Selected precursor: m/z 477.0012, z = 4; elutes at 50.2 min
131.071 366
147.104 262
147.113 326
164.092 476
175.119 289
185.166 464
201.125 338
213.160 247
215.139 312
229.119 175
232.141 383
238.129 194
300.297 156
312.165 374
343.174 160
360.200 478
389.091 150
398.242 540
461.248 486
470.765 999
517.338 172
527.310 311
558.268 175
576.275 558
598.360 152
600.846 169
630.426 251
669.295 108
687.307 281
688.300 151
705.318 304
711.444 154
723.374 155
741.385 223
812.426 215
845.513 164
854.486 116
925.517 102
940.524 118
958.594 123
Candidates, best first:
1. KAGDVVRVDIFEDTQGR (very strong, 99%)
Formula: C81H133N25O28
Theoretical neutral mass: 1903.9752 Da
Error: +0.3 ppm
Cleavages seen: 8 of 16
Protein match: Single-strand telomeric DNA-binding protein GBP2, putative (PF3D7_1006800, Q8IJX3)
Residues: 34-50
Measured neutral mass: 1903.976 Da
Residues whose order the peaks leave open: K1-D9
Labelled peaks: b9++ 470.765, y5 576.275, y4 461.248, y3 360.200, y2 232.141, DI-CO internal 201.125, b10++ 527.310, y6 705.318, y1 175.119, y6-H2O 687.307, DI internal 229.119, y5-H2O 558.268, b11++ 600.846, y3-NH3 343.174, b9 940.524

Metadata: The sample material stems from Plasmodium falciparum 3D7. Sample conditions: strain: 3D7. The protease here was trypsin. Which instrument and fragmentation? Q Exactive HF-X and HCD.